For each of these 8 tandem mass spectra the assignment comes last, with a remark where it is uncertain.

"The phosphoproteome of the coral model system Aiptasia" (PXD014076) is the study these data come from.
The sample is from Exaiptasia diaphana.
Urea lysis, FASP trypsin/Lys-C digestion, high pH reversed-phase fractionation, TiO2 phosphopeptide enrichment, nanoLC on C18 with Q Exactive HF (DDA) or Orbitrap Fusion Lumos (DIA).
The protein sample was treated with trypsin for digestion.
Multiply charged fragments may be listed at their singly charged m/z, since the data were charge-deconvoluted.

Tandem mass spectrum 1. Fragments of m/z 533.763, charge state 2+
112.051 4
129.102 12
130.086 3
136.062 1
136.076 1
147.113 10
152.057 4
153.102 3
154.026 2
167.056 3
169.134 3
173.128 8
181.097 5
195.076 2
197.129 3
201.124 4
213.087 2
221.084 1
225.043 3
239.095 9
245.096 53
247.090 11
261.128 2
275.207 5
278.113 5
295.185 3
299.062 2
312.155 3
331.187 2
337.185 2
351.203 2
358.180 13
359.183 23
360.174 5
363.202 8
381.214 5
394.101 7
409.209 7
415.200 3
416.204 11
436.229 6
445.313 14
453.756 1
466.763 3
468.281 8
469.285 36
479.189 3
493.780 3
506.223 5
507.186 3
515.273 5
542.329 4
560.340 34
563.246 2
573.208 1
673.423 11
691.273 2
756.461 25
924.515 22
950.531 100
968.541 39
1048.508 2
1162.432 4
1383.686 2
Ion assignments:
| m/z | ion |
|---|---|
| 147.113 | y1 +K |
| 275.207 | y2 +K |
| 445.313 | y4 +GL |
| 560.340 | y5 +D |
| 673.423 | y6 +I |
| 213.087 | b2 +(-17.03)-QT |
| 394.101 | b3 +T(+79.97) |
| 507.186 | b4 +I |
| 129.102 | y1-18 |
| 130.086 | y1-17 |
| 542.329 | y5-18 |
| 756.461 | y7-98 |
| 195.076 | b2-18 |
| 409.209 | b4-98 |
| 479.189 | a4 |
Peptide matches:
1. (-17.03)-QTT(+79.97)IDGLKK 95%
Elemental formula: C43H76N11O18P; Matched intensity: 24%; From protein: calcium/calmodulin-dependent protein kinase (A0A913XE59); Measured neutral mass: 1065.511 Da

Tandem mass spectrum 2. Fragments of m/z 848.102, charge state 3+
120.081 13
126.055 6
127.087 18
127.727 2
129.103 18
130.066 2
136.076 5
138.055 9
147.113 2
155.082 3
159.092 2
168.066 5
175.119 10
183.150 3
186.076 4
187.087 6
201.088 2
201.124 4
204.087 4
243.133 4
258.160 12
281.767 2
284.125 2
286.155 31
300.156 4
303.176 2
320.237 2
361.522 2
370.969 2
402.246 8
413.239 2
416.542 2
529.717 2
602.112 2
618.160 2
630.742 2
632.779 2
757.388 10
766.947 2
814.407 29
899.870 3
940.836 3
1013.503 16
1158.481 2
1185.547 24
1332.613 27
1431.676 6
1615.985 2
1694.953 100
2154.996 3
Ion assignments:
| m/z | ion |
|---|---|
| 175.119 | y1 +R |
| 303.176 | y2 +Q |
| 402.246 | y3 +V |
| 757.388 | y6 +PEE |
| 814.407 | y7 +G |
| 1013.503 | y9 +AQ |
| 1185.547 | y11 +GD |
| 1332.613 | y12 +F |
| 1431.676 | y13 +V |
| 286.155 | b2 +VW |
| 258.160 | a2 |
| 127.087 | int(GP-28) |
| 155.082 | int(GP) |
| 201.088 | int(EA) |
| 243.133 | int(IE) |
| 284.125 | int(GPE) |
| 300.156 | int(EAV) |
| 413.239 | int(IEAV) |
| 120.081 | Imm-F |
| 159.092 | Imm-W |
Peptide matches:
1. VWIEAVLGDKVFGDAQGPEEVQR 90%
Elemental formula: C114H176N30O36; Matched intensity: 52%; Measured neutral mass: 2541.284 Da

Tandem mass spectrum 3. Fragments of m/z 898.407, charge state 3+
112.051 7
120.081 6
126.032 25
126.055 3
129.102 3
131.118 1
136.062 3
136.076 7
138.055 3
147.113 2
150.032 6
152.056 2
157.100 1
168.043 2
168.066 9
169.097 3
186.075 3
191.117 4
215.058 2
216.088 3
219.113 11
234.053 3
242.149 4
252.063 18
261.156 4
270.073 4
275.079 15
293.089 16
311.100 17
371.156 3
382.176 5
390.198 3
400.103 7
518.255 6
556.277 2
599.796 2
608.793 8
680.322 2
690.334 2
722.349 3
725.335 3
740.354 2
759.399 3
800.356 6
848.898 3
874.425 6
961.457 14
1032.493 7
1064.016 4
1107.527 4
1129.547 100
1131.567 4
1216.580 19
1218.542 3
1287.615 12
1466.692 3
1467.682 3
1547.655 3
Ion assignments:
| m/z | ion |
|---|---|
| 147.113 | y1 +K |
| 261.156 | y2 +N |
| 390.198 | y3 +E |
| 518.255 | y4 +Q |
| 759.399 | y6 +QI |
| 874.425 | y7 +D |
| 961.457 | y8 +S |
| 1032.493 | y9 +A |
| 1129.547 | y10 +P |
| 1216.580 | y11 +S |
| 608.793 | y11^2 |
| 1287.615 | y12 +A |
| 219.113 | b2 +FA |
| 382.176 | b3 +Y |
| 129.102 | y1-18 |
| 556.277 | y10-18^2 |
| 1064.016 | y20-98^2 |
| 1107.527 | y21-98^2 |
| 722.349 | b7-98 |
| 690.334 | b13-98^2 |
| 1466.692 | b14-98 |
| 191.117 | a2 |
| 169.097 | int(PA) |
| 242.149 | int(QI) |
| 371.156 | int(PASD) |
| 120.081 | Imm-F |
| 136.076 | Imm-Y |
Peptide matches:
1. FAYSAS(+79.97)LKNNETASPASDQIQENK 65%
2. FAYSASLKNNET(+79.97)ASPASDQIQENK 30%
3. FAYS(+79.97)ASLKNNETASPASDQIQENK 5%
The doubt is over which residue is modified.
From protein: G-protein coupled receptors family 1 profile domain-containing protein (A0A913XED6); Measured neutral mass: 2692.199 Da

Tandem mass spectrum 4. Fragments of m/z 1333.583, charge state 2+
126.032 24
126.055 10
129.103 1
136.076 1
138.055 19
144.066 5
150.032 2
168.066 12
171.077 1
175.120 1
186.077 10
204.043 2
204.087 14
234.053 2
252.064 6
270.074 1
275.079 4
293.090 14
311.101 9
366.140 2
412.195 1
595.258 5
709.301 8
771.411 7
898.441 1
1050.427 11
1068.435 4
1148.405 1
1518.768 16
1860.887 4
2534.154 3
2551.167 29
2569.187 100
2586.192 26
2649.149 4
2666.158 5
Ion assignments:
| m/z | ion |
|---|---|
| 175.120 | y1 +R |
| 771.411 | y7 |
| 1518.768 | y14 |
| 412.195 | b4 |
| 1148.405 | b10 |
| 595.258 | b6-98 |
| 709.301 | b7-98 |
| 1050.427 | b10-98 |
| 2666.158 | prec |
Peptide matches:
1. (-17.03)-QGSRNS(+79.97)NPEDNTQFGSLPLQNSGR 85%
Elemental formula: C105H165N36O44P; Matched intensity: 15%; From protein: Uncharacterized protein (A0A913WTR5); Measured neutral mass: 2665.151 Da

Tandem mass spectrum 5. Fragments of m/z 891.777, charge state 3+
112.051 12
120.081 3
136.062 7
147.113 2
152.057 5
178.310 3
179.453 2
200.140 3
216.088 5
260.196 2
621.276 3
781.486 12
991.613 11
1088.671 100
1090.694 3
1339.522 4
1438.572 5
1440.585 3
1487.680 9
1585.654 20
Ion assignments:
| m/z | ion |
|---|---|
| 147.113 | y1 +K |
| 260.196 | y2 +L |
| 781.486 | y7 |
| 991.613 | y9 +PL |
| 1088.671 | y10 +P |
| 1339.522 | b11 |
| 1438.572 | b12 +V |
| 1585.654 | b13 +F |
| 621.276 | b11-98^2 |
| 1487.680 | b13-98 |
| 200.140 | a2 |
| 120.081 | Imm-F |
Peptide matches:
1. NIS(+79.97)NRDSLEDDVFPPLPPEVVLK 45%
2. NISNRDS(+79.97)LEDDVFPPLPPEVVLK 45%
The doubt is over which residue is modified.
Measured neutral mass: 2672.309 Da

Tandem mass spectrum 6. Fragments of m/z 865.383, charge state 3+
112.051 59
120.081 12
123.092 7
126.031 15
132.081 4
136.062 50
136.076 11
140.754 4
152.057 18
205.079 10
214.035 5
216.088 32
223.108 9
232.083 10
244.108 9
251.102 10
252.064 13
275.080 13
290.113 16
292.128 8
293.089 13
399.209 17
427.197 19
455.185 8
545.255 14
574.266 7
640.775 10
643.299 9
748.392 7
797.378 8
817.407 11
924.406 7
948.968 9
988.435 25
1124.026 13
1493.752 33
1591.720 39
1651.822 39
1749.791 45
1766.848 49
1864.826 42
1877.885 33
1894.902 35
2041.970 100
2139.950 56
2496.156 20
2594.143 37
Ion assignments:
| m/z | ion |
|---|---|
| 399.209 | y3 +HSR |
| 640.775 | y11^2 |
| 1591.720 | y14 +PLT |
| 1749.791 | y16 +GT |
| 1864.826 | y17 +D |
| 2139.950 | y19 +FQ |
| 251.102 | b2 +YS |
| 1493.752 | y14-98 |
| 1651.822 | y16-98 |
| 1766.848 | y17-98 |
| 924.406 | y17-17^2 |
| 1894.902 | y18-98 |
| 988.435 | y18-17^2 |
| 2041.970 | y19-98 |
| 290.113 | b3-18 |
| 223.108 | a2 |
| 2594.143 | prec |
| 292.128 | int(SGF) |
| 120.081 | Imm-F |
| 136.076 | Imm-Y |
Peptide matches:
1. YSGFFQDGTPLTGSRAS(+79.97)DLDHSR 50%
2. YSGFFQDGTPLTGS(+79.97)RASDLDHSR 35%
The doubt is over which residue is modified.
Measured neutral mass: 2593.127 Da

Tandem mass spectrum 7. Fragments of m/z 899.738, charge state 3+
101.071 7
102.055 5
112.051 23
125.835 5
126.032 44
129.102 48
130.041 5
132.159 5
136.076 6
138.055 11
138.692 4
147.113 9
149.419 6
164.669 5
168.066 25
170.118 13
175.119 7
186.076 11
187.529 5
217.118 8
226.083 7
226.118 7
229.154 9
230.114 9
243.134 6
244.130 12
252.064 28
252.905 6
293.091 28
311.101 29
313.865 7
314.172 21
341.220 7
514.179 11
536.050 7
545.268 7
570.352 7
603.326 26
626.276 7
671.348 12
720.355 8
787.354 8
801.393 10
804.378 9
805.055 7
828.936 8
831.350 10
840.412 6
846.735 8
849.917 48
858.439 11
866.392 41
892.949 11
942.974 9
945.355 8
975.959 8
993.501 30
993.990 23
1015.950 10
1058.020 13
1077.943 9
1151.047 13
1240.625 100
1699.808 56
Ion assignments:
| m/z | ion |
|---|---|
| 147.113 | y1 +K |
| 858.439 | y8 |
| 1240.625 | y12 |
| 942.974 | y18^2 |
| 993.501 | y19^2 +T |
| 1058.020 | y20^2 +E |
| 1151.047 | y22^2 +DA |
| 129.102 | y1-18 |
| 101.071 | Imm-Q |
| 102.055 | Imm-E |
Peptide matches:
1. TS(+79.97)QDAETTSNDVKPPSTPVTPDMAK 50%
2. T(+79.97)SQDAETTSNDVKPPSTPVTPDMAK 35%
The doubt is over which residue is modified.
Measured neutral mass: 2696.192 Da

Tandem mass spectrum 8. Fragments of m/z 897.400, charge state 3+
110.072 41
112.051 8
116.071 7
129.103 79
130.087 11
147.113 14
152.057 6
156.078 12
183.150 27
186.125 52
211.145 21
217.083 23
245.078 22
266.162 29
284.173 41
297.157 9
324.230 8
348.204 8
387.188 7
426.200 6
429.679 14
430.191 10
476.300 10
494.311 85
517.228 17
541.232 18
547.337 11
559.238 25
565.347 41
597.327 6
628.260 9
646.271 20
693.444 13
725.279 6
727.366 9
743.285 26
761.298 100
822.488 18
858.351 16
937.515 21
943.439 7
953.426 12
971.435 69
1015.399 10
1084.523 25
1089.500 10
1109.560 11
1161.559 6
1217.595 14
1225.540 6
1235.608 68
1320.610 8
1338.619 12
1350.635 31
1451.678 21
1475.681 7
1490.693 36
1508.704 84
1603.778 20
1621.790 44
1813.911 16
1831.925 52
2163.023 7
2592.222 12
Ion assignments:
| m/z | ion |
|---|---|
| 147.113 | y1 +K |
| 284.173 | y2 +H |
| 494.311 | y4 +PL |
| 565.347 | y5 +A |
| 693.444 | y6 +K |
| 822.488 | y7 +E |
| 937.515 | y8 +D |
| 1109.560 | y10 +GD |
| 245.078 | b2 +DE |
| 430.191 | b4 +GK |
| 559.238 | b5 +E |
| 646.271 | b6 +S |
| 761.298 | b7 +D |
| 858.351 | b8 +P |
| 429.679 | b8^2 |
| 971.435 | b9 +I |
| 1084.523 | b10 +L |
| 129.103 | y1-18 |
| 130.087 | y1-17 |
| 266.162 | y2-18 |
| 476.300 | y4-18 |
| 1235.608 | y12-98 |
| 1350.635 | y13-98 |
| 1451.678 | y14-98 |
| 1508.704 | y15-98 |
| 1621.790 | y16-98 |
| 1831.925 | y18-98 |
| 2163.023 | y21-98 |
| 541.232 | b5-18 |
| 628.260 | b6-18 |
| 743.285 | b7-18 |
| 953.426 | b9-18 |
| 217.083 | a2 |
| 943.439 | a9 |
| 183.150 | int(PI-28) |
| 186.125 | int(GK) |
| 211.145 | int(PI) |
| 324.230 | int(PIL) |
| 348.204 | int(PLH) |
| 387.188 | int(LGTD) |
| 597.327 | int(PILGTD) |
| 110.072 | Imm-H |
Peptide matches:
1. DEGKESDPILGTDGS(+79.97)GDDEKAPLHK 98%
Elemental formula: C108H173N30O48P; Matched intensity: 83%; From protein: Sodium/calcium exchanger membrane region domain-containing protein (A0A913XSM6); Measured neutral mass: 2689.178 Da